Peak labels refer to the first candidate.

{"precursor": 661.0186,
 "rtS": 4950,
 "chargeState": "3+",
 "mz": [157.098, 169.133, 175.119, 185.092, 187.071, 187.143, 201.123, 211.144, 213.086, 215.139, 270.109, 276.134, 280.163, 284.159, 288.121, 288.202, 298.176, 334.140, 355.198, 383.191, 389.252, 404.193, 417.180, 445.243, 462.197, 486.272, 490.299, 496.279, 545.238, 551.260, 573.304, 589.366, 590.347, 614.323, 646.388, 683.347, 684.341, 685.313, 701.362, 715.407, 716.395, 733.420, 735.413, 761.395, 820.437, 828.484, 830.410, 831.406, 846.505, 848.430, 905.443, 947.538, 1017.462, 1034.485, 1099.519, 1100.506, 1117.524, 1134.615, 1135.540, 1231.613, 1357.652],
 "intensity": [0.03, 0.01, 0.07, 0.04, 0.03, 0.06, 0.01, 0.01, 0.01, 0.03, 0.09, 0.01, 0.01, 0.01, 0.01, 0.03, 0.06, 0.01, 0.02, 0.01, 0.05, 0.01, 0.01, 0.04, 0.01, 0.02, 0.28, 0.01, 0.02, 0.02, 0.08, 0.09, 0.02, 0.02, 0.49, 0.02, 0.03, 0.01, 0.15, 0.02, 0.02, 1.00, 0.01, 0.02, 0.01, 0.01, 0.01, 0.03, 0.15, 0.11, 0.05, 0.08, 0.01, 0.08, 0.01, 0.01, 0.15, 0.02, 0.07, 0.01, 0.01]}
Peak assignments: a2 (157.098), y1 (175.119), b2 (185.092), int GE (187.071), int TL-CO (187.143), int LS (201.123), int PL (211.144), int TL (215.139), int GET-H2O (270.109), int FQ (276.134), b3-H2O (280.163), int GET (288.121), y2 (288.202), b3 (298.176), int FGE (334.140), y3 (389.252), int FQQ (404.193), b4 (445.243), int QFGE (462.197), int PLFQ (486.272), y4 (490.299), int FQQF (551.260), b5 (573.304), y5 (589.366), y6 (646.388), b6-H2O (683.347), b6-NH3 (684.341), b6 (701.362), y7-H2O (715.407), y7-NH3 (716.395), y7 (733.420), int PLFQQF (761.395), a7 (820.437), b7-NH3 (831.406), y8 (846.505), b7 (848.430), b8 (905.443), b9-NH3 (1017.462), b9 (1034.485), b10-H2O (1117.524), b10 (1135.540)
Possible sequences:
  SPLFQQFGETLSGVTTIR (99%)
Mods: none
Calculated mass: 1980.0316 Da
Explained intensity: 91%
Backbone bonds with an ion: 16 of 17
Protein's organism: Sordaria macrospora
Observed mass: 1980.034 Da
Residues the ladder does not order: S1-P2

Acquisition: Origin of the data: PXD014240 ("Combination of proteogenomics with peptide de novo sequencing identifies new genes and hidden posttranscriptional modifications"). The sample originates from Sordaria macrospora. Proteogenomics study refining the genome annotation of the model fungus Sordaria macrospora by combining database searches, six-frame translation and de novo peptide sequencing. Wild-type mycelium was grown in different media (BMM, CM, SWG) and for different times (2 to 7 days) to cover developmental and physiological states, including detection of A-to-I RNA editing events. Experimental condition: strain: R19027 (wild type); genotype: wild type; genome: PRJNA391581; material: mycelium; time: 7 days; medium: BMM liquid medium; method: trypsin digestion, pH 8. enzyme=trypsin.